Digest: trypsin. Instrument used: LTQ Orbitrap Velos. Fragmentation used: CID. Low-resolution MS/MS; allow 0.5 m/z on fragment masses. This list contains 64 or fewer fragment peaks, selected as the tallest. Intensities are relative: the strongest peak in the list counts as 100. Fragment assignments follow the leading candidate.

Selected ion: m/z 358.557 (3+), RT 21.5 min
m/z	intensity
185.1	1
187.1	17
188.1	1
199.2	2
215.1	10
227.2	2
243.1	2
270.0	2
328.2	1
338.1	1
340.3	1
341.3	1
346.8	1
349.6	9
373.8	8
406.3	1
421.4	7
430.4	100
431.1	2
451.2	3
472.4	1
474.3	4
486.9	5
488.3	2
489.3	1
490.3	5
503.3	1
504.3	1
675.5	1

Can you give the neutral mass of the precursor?
1072.649 Da, where the mass equals 3 times (m/z − 1.00728).

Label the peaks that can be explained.
y7 2+ = 373.8 | y8 2+ +L = 430.4 | y9 2+ +L = 486.9 | b2 +TL = 215.1 | y8-H2O 2+ = 421.4 | a2 = 187.1

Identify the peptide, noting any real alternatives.
TLLATAEVKK (99%)